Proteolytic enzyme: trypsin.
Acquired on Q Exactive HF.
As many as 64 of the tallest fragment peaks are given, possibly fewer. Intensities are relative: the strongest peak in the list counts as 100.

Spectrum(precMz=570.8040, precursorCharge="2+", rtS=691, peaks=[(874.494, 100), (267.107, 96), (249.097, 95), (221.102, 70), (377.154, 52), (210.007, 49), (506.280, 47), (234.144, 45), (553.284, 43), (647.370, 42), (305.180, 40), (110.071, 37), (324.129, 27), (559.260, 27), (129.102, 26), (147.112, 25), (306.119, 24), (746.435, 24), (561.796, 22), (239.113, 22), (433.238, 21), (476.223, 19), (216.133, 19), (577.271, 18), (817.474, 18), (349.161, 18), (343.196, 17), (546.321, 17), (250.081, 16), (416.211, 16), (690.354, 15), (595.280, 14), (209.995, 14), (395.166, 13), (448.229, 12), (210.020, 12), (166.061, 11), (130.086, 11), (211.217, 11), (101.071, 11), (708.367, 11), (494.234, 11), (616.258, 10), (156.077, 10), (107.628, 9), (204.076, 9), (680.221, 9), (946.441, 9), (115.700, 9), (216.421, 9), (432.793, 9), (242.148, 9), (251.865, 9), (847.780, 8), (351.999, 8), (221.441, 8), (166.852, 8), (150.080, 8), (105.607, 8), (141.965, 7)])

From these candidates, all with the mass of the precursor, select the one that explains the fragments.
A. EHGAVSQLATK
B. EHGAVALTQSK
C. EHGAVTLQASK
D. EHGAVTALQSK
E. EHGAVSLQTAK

Which one? C, EHGAVTLQASK. Matched b and y ion counts: 10 for A, 11 for B, 16 for C, 13 for D and 10 for E.

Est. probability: 99%
Identified fragments: 101.071 -> imm(Q) | 110.071 -> imm(H) | 129.102 -> y1-18 | 130.086 -> y1-17 | 147.112 -> y1 | 216.133 -> y2-18 | 234.144 -> y2 | 239.113 -> a2 | 242.148 -> internal LQ | 249.097 -> b2-18 | 267.107 -> b2 | 305.180 -> y3 | 306.119 -> b3-18 | 324.129 -> b3 | 343.196 -> internal TLQ | 377.154 -> b4-18 | 395.166 -> b4 | 416.211 -> y4-17 | 433.238 -> y4 | 476.223 -> b5-18 | 494.234 -> b5 | 506.280 -> y10(2+) | 546.321 -> y5 | 561.796 -> prec-18(2+) | 577.271 -> b6-18 | 595.280 -> b6 | 647.370 -> y6 | 690.354 -> b7-18 | 708.367 -> b7 | 746.435 -> y7 | 817.474 -> y8 | 874.494 -> y9